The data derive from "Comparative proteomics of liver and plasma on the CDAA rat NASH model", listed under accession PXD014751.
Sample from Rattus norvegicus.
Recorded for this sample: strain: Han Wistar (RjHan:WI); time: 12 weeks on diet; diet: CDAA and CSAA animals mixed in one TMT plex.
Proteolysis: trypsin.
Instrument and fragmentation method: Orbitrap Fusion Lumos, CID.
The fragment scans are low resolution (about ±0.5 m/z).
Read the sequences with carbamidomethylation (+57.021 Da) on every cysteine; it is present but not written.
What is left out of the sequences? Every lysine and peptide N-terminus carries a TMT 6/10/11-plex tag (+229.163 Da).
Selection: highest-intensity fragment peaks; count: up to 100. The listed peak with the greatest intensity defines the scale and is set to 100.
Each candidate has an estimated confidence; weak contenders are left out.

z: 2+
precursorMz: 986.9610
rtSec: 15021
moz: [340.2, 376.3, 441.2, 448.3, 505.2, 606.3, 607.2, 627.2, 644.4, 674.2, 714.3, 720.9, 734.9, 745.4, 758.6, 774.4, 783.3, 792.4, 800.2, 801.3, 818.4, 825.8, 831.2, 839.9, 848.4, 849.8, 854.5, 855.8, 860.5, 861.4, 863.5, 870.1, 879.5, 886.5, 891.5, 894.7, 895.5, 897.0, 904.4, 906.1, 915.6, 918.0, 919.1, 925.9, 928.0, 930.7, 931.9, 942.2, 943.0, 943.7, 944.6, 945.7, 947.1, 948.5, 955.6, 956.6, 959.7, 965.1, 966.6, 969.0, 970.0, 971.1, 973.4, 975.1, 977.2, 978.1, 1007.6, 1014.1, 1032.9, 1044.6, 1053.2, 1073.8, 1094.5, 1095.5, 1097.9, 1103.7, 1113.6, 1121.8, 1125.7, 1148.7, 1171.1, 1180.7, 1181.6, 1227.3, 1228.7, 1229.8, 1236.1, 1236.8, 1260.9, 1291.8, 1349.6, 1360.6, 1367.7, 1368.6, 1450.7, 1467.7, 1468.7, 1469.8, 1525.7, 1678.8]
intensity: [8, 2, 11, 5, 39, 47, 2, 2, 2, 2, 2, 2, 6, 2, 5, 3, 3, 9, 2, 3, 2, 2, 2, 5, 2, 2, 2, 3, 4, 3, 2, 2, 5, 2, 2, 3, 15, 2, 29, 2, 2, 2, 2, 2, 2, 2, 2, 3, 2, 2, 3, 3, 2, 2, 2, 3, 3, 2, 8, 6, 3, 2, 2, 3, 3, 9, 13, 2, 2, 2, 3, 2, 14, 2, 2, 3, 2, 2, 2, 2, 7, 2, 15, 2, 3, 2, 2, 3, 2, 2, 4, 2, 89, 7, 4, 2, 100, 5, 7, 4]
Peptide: SMPEADFSSWTPLEF 99%
Mods: only the fixed ones
Molecular formula: C88[13C]4H130N17[15N]O28S
Calculated monoisotopic mass: 1971.9127 Da
Precursor mass error: -2.7 ppm
Bond coverage: 9 of 14
Protein match: Dihydropteridine reductase (Qdpr, P11348)
Protein positions: 190-204
Protein's organism: Rattus norvegicus
Precursor neutral mass: 1971.907 Da
Order taken from the database: S1-M2, P3-A5, P12-L13, E14-F15
What each peak is: 1468.7 = b11, 1367.7 = b10, 606.3 = y5, 505.2 = y4, 1181.6 = b9, 1094.5 = b8, 1007.6 = b7, 978.1 = prec-H2O^2, 792.4 = y6, 966.6 = y8, 1525.7 = y13, 1368.6 = b10 isotope, 448.3 = b2, 879.5 = y7, 1469.8 = b11 isotope, 1450.7 = b11-H2O, 1678.8 = b13, 1349.6 = b10-H2O, 860.5 = b6, 774.4 = y6-H2O, 1228.7 = y10, 1113.6 = y9, 745.4 = b5, 607.2 = y5 isotope, 1229.8 = y10 isotope